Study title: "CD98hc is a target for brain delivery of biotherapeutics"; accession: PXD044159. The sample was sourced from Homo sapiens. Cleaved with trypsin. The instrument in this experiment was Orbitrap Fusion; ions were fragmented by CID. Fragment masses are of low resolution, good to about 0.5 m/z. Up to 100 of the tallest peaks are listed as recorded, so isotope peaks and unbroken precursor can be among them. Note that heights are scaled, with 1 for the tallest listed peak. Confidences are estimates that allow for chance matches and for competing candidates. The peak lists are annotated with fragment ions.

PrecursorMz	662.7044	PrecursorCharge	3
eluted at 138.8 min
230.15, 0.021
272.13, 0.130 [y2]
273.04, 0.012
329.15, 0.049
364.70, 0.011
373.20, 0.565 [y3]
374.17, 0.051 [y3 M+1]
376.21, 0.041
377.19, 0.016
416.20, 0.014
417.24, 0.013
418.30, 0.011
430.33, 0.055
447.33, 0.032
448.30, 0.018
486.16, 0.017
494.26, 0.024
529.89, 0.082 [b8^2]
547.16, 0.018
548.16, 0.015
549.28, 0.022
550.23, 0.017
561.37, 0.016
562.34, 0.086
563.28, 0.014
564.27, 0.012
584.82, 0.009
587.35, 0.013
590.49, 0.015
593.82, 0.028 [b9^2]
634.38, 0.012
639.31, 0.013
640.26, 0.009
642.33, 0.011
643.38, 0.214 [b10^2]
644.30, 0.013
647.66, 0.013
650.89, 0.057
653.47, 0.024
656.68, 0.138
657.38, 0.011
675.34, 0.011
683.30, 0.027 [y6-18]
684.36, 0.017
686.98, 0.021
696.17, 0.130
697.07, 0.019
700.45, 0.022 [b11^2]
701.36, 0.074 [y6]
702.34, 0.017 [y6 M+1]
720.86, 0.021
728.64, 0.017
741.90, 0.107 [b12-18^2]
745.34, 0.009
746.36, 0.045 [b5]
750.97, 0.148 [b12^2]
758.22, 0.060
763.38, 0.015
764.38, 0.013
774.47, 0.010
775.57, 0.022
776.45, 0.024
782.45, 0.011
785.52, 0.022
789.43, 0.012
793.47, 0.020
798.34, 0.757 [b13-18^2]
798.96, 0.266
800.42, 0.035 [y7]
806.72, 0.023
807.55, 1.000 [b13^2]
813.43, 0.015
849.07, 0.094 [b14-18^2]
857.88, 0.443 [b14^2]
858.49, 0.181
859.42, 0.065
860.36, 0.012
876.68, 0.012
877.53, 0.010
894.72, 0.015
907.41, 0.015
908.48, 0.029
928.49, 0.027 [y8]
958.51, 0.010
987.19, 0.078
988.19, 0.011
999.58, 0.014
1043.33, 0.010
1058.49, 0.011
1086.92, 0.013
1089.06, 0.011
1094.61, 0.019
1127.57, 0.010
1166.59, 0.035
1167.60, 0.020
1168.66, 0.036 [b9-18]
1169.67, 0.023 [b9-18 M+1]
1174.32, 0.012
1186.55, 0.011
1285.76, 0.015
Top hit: (tmt)-SWATAIQAQVNTLTPR 99%
Modified residues: a TMT 6/10/11-plex tag on the N-terminus
Chemical formula: C85[13C]4H145N24[15N]O26
Calculated mass: 1985.0897 Da
Precursor mass error: +0.8 ppm
Source protein: Alpha-1-syntrophin (SNTA1, Q13424)
Position in protein: 259-274
Order not fixed by the main ion series: S1-A5, I6-A8, P15-R16